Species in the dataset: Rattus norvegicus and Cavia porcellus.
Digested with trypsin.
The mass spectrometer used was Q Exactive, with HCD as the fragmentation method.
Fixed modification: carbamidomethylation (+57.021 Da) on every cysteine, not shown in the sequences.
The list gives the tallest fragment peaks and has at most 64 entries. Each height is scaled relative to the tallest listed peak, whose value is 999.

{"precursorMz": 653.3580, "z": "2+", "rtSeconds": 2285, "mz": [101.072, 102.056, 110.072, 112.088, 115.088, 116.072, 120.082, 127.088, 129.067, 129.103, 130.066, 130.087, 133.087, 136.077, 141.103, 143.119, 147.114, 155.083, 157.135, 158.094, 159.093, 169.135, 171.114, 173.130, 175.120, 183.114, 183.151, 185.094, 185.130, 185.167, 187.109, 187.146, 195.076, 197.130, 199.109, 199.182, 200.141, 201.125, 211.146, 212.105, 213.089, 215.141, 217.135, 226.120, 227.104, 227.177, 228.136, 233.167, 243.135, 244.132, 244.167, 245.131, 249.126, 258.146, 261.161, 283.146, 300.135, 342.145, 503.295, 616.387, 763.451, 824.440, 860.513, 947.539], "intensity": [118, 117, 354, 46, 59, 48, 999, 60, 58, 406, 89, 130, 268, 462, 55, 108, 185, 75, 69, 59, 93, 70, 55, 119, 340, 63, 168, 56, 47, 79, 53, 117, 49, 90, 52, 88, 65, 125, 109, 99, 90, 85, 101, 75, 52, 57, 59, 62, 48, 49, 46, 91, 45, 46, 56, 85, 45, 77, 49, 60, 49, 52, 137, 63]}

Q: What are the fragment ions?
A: y1 (175.120); y4 (503.295); y5 (616.387); y6 (763.451); y7 (860.513); y8 (947.539); b2 (212.105); y1-NH3 (158.094); b2-NH3 (195.076); b3-NH3 (342.145); imm. Q (101.072); imm. R-NH3 (112.088); imm. F (120.082)

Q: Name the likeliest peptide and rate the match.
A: NPFSPFLSIQR
Certainty: 99%

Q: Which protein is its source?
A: Blood group Rh(D) polypeptide (Rhd, O88298, Rattus norvegicus), residues 108 to 118.

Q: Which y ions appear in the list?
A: y1, y4, y5, y6, y7 and y8.

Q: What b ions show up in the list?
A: b2.